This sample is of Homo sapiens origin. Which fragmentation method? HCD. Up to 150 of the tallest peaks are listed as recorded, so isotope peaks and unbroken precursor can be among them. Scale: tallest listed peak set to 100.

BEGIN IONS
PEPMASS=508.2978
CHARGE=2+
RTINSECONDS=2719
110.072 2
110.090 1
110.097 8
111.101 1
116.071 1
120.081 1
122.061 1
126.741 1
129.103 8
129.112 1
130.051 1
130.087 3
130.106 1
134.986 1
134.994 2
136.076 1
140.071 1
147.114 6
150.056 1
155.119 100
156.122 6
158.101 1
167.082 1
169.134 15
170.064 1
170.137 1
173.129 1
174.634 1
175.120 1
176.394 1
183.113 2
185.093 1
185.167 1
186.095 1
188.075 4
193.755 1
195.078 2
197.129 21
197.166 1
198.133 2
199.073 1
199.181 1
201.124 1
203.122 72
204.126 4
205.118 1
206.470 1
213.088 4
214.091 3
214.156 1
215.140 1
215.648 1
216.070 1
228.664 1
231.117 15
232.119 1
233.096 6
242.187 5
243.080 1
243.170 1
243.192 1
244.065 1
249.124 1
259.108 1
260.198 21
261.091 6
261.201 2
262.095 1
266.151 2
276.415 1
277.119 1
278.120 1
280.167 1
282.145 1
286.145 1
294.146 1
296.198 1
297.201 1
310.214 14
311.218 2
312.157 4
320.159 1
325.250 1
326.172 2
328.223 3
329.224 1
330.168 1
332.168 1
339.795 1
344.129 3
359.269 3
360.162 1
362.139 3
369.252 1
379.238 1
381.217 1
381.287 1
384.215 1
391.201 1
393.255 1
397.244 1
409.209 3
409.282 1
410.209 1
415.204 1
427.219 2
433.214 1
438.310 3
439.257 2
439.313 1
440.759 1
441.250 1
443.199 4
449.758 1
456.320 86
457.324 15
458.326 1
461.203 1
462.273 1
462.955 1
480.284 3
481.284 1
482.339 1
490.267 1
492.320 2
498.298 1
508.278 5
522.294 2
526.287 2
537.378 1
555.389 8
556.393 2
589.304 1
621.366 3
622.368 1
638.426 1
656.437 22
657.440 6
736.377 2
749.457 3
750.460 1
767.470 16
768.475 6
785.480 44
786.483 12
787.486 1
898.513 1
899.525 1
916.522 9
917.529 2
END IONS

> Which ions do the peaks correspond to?
y1 +K = 147.114, y2 +L = 260.198, y3 +V = 359.269, y4 +P = 456.320, y4++ = 228.664, y5 +V = 555.389, y6 +T = 656.437, y7 +E = 785.480, y8 +M = 916.522, b2 +VM = 231.117, b3 +E = 360.162, y1-H2O = 129.103, y1-NH3 = 130.087, y2-H2O = 242.187, y2-NH3 = 243.170, y4-H2O = 438.310, y6-H2O = 638.426, y7-H2O = 767.470, y8-H2O = 898.513, y8-H2O++ = 449.758, b4-H2O = 443.199, a2 = 203.122, a3 = 332.168, int. VP-CO = 169.134, int. TV-CO = 173.129, int. TV-H2O = 183.113, int. VP = 197.129, int. TV = 201.124, int. ME-CO = 233.096, int. ME-H2O = 243.080, int. ME = 261.091, int. VPV = 296.198, int. PVL = 310.214, int. ETV-H2O = 312.157, int. ETV = 330.168, int. MET-H2O = 344.129, int. MET = 362.139, int. TVPV = 397.244, int. VPVL = 409.282, int. ETVP = 427.219, int. VP-CO isotope = 170.137, int. VP isotope = 198.133, a2 isotope = 204.126, b2 isotope = 232.119, y2-H2O isotope = 243.192, y2 isotope = 261.201, int. ME isotope = 262.095, int. VPV isotope = 297.201, int. PVL isotope = 311.218, y4-H2O isotope = 439.313, y4 isotope = 457.324, y4 2nd isotope = 458.326, y5 isotope = 556.393, y6 isotope = 657.440, y7-H2O isotope = 768.475, y7 isotope = 786.483, y7 2nd isotope = 787.486, y8 isotope = 917.529

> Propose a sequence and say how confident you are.
1) VMETVPVLK, firm